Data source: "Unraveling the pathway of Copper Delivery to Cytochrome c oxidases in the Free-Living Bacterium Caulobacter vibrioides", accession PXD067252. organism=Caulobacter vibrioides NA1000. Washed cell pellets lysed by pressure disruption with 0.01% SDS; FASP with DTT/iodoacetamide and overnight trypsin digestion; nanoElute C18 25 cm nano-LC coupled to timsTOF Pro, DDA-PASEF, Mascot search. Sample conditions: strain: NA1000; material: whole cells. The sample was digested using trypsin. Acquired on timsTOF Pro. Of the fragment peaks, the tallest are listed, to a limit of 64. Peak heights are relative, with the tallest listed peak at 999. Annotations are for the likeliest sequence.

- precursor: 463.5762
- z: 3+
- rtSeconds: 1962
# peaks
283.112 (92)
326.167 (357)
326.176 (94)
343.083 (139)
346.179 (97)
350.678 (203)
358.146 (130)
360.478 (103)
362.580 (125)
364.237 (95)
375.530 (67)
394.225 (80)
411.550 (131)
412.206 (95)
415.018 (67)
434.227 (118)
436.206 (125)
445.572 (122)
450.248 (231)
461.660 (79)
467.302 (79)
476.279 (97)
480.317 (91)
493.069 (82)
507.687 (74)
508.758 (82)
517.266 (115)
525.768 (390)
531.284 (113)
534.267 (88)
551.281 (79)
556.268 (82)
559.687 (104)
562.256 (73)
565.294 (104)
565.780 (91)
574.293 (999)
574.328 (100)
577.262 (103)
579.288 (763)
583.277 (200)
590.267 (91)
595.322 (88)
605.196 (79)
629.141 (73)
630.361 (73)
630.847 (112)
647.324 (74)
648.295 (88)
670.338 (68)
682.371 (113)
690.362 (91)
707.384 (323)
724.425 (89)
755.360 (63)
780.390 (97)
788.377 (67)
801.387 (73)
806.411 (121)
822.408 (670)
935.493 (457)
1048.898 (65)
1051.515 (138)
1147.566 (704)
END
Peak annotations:
ion	m/z
y4	450.25
y5 +E	579.29
y6 +K	707.38
y7 +D	822.41
y8 +L	935.49
y9(2+) +D	525.77
y10 +P	1147.57
y10(2+)	574.29
y5-NH3	562.26
y6-NH3	690.36
y10-H2O(2+)	565.29
y10-NH3(2+)	565.78
Ranked matches:
- GALPDLDKEGFAR - 99%
Calculated monoisotopic mass: 1387.7096 Da
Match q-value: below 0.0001
Protein match: Uncharacterized protein (CCNA_00236, A0A0H3C339)
Location: 181-193
Organism: Caulobacter vibrioides
Neutral mass: 1387.707 Da
Order not shown by the fragments: G1-L3, G10-R13